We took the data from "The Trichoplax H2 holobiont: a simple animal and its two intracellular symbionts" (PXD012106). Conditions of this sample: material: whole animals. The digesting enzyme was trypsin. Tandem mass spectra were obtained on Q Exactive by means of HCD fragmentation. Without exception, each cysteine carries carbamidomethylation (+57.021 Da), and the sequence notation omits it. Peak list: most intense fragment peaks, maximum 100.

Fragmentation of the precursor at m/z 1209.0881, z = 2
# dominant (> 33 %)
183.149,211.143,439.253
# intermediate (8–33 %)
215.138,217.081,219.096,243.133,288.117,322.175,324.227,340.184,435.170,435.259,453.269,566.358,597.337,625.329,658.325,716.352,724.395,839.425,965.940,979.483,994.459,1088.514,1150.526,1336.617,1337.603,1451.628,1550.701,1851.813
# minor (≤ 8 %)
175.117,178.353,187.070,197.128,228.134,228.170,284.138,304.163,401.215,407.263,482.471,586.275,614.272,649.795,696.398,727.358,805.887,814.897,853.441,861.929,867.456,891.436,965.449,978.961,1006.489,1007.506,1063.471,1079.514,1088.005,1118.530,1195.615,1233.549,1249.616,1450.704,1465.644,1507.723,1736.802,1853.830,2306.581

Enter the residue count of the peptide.
The peptide has 22 residues.

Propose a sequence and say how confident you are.
EIPLLDWVDSVSGDKNTITDAE, probability 99%

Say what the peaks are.
439.253: int PLLD, 215.138: a(2), 324.227: int IPL, 1451.628: y(14), 625.329: int PLLDW, 1150.526: y(11), 219.096: y(2), 288.117: int TDA, 435.170: y(4), 1336.617: y(13), 1851.813: y(17), 322.175: b(3)-H2O, 724.395: int PLLDWV, 243.133: b(2), 1550.701: y(15), 453.269: b(4), 1088.514: y(20)^2+ 13C, 435.259: b(4)-H2O, 340.184: b(3), 566.358: b(5), 1736.802: y(16), 867.456: b(7), 1063.471: y(10), 891.436: y(8), 1249.616: b(11)-H2O, 1088.005: y(20)^2+, 1079.514: y(20)-NH3^2+

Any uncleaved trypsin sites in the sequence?
1 skipped, after K15.